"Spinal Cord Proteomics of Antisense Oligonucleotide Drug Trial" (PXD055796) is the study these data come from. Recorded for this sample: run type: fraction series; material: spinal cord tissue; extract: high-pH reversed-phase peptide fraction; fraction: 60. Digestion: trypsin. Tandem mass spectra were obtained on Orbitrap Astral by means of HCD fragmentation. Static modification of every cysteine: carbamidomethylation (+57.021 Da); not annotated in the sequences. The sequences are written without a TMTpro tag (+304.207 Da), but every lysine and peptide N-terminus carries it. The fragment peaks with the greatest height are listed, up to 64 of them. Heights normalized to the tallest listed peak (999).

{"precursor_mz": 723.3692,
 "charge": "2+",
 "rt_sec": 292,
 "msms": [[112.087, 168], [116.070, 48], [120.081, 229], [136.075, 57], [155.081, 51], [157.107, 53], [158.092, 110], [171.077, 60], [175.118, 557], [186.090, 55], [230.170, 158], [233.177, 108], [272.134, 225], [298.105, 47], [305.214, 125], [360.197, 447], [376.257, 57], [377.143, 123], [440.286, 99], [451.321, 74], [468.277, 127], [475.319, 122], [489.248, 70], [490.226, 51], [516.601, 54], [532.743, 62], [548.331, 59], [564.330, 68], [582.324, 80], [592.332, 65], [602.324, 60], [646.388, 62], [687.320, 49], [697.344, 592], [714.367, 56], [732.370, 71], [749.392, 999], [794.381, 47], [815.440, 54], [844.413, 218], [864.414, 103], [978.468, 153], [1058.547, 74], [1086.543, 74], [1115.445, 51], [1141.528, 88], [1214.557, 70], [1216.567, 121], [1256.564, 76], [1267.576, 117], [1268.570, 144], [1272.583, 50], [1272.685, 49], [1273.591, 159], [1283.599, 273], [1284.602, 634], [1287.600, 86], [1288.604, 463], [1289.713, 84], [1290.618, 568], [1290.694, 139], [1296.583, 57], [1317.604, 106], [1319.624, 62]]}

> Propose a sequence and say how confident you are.
YNDFIEANR
Confidence in the match: high

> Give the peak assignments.
749.392 y6, 697.344 b3, 175.118 y1, 360.197 y3, 120.081 F immonium, 272.134 y2-NH3, 844.413 b4, 112.087 R-NH3 immonium, 978.468 y8, 468.277 b1, 305.214 intact tag, 377.143 int NDF, 158.092 y1-NH3, 864.414 y7, 440.286 a1, 582.324 b2, 1058.547 a6, 1086.543 b6, 732.370 y6-NH3, 489.248 y4, 602.324 y5, 136.075 Y immonium, 714.367 precursor-H2O++, 157.107 y1-H2O, 490.226 int NDFI

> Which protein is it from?
Rho GTPase-activating protein 23 (ARHGAP23, Q9P227), residues 998 to 1006.